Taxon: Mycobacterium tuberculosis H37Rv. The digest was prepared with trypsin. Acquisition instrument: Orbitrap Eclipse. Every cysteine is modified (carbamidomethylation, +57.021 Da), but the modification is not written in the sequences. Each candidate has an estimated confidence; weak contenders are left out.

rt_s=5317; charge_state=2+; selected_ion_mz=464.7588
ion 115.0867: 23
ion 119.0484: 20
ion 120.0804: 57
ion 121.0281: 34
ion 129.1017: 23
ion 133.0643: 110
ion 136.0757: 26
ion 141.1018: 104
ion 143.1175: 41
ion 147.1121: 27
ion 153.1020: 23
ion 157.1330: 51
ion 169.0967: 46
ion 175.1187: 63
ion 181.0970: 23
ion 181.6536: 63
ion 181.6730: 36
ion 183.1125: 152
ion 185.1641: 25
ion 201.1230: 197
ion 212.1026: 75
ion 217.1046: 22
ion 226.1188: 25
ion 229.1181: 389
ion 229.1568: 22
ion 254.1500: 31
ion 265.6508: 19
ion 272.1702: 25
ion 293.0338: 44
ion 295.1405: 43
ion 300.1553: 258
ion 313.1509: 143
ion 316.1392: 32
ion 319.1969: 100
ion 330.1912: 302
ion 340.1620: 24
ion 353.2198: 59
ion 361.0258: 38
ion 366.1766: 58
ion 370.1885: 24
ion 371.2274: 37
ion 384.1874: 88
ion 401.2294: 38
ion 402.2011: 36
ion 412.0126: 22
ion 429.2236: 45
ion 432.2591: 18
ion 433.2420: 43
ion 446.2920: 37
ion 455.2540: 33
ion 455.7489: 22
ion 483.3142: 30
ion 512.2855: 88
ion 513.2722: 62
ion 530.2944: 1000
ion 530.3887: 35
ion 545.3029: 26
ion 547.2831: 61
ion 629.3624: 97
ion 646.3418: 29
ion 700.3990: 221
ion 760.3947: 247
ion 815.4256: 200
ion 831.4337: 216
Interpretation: LDAVPNTAK (high)
Monoisotopic mass: 927.5025 Da | Precursor error: +0.5 ppm | Intensity explained: 55% | Bonds covered: 7 of 8 | Protein: Aconitate hydratase A (acn, O53166) | Position in protein: 27-35 | Organism: Mycobacterium tuberculosis | Neutral mass: 927.503 Da | Residues whose order the peaks leave open: T7-A8
Annotated peaks: 129.1017 is y1-18 | 147.1121 is y1 | 201.1230 is a2 | 212.1026 is internal-PN | 229.1181 is b2 | 265.6508 is y5^2 | 295.1405 is internal-PNT-18 | 300.1553 is b3 | 313.1509 is internal-PNT | 319.1969 is y3 | 384.1874 is internal-PNTA | 433.2420 is y4 | 455.7489 is p-18^2 | 512.2855 is y5-18 | 513.2722 is y5-17 | 530.2944 is y5 | 629.3624 is y6 | 700.3990 is y7 | 815.4256 is y8